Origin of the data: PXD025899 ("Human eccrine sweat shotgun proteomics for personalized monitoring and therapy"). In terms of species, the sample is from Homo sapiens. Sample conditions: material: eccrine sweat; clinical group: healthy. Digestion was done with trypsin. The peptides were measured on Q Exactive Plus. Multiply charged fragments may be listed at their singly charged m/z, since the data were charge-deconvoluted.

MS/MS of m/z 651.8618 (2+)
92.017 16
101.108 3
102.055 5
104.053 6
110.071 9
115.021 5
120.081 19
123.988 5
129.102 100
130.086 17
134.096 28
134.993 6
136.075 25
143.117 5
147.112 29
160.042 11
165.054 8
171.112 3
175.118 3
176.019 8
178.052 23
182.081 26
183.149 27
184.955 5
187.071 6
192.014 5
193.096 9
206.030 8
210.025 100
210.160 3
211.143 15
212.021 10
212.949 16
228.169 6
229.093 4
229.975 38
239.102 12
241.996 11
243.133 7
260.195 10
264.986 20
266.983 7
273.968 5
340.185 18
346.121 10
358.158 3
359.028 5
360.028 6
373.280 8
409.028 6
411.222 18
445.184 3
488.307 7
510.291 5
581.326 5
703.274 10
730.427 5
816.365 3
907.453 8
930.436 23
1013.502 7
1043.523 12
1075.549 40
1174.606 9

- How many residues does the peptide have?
  Length: 11 residues.

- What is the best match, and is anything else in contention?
  1) KVSEEIEDIIK [near certain, 99%]

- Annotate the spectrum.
  101.11: a1, 102.06: Imm-E, 129.10: y1-H2O, 130.09: y1-NH3, 147.11: y1, 210.16: b2-H2O, 211.14: b2-NH3, 228.17: b2, 260.20: y2, 346.12: internal SEE, 358.16: internal IED, 373.28: y3, 488.31: y4, 730.43: y6, 930.44: b8, 1043.52: b9, 1075.55: y9, 1174.61: y10

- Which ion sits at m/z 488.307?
  m/z 488.307 is y4: the last 4 residues (DIIK), charge 1+.

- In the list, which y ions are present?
  y1, y2, y3, y4, y6, y9 and y10.

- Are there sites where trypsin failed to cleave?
  The number of missed sites is 1: after K1.